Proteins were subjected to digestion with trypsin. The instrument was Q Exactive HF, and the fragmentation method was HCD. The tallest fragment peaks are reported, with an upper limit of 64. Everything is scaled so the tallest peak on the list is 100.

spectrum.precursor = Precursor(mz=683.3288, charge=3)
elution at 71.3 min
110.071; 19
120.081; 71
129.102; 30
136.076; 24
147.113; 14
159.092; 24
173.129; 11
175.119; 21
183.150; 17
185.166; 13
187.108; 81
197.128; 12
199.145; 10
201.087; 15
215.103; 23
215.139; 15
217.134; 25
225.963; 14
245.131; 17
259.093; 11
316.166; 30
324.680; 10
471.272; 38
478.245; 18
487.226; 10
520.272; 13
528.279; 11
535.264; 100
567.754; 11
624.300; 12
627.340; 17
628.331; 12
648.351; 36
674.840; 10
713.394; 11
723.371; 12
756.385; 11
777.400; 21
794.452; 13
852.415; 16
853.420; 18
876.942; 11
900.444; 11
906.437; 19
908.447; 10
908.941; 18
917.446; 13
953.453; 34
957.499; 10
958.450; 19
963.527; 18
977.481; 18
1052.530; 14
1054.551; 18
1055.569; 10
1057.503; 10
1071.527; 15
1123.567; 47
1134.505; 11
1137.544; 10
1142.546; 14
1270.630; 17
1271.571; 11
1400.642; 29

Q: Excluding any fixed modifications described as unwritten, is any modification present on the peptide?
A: Yes. What should be reported: oxidation on M16.

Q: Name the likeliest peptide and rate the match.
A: DVQTTFHEIAEEIGGM(ox)VR
Confidence in the match: firm
Alternative assignments: -

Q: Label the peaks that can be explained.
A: 535.264 y5 | 187.108 a2 | 120.081 Imm-F | 471.272 y5-CH4SO | 648.351 y6 | 316.166 y6-NH3²⁺ | 1400.642 b12 | 215.103 b2 | 777.400 y7 | 175.119 y1 | 958.450 y17-NH3²⁺ | 110.071 Imm-H | 906.437 y8 | 977.481 y9 | 908.941 y16-NH3²⁺ | 478.245 y4 | 853.420 y15²⁺ | 1071.527 b9 | 201.087 internal-AE | 1142.546 b10 | 917.446 y16²⁺ | 713.394 y7-CH4SO | 259.093 internal-EE | 1271.571 b11 | 908.447 y16-H2O²⁺ | 324.680 y6²⁺